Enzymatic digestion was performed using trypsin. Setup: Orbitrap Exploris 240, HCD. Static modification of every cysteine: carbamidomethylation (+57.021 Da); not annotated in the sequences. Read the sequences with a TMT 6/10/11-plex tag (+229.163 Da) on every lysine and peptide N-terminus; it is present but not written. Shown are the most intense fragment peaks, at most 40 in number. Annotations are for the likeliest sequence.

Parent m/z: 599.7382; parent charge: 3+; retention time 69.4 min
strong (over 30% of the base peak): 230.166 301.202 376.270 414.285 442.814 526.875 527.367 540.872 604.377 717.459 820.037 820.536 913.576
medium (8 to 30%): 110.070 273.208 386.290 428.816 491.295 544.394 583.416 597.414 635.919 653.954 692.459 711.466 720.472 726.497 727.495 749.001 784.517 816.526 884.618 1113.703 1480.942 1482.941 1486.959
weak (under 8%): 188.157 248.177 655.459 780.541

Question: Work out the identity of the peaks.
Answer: y_1+ +K 376.270 | y_2+ +D 491.295 | y_3+ +I 604.377 | y_4+ +I 717.459 | y_5+ +V 816.526 | y_6+ +P 913.576 | y_7++ +K 635.919 | y_8++ +I 692.459 | y_9++ +I 749.001 | b_1+ +A 301.202 | b_2+ +I 414.285 | b_3+ +I 527.367 | b_4+ +K 884.618 | b_4++ 442.814 | b_6++ +PV 540.872 | b_7++ +I 597.414 | b_8++ +I 653.954 | b_9++ +D 711.466 | a_1+ 273.208 | a_2+ 386.290 | cleaved tag 230.166

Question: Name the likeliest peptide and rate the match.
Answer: AIIKPVIIDK
Match probability: 99%

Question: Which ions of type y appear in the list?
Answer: y1, y2, y3, y4, y5, y6, y7, y8 and y9.

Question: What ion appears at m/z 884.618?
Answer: Ion: b_4+. m/z: 884.618. Corresponds to the first 4 residues (AIIK), charge 1+.

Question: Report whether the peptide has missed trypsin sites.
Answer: No site was missed.

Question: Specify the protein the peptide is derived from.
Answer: Leucine zipper protein 1 (Luzp1, Q8R4U7), residues 755 to 764 (other genes whose proteins hold it: 1).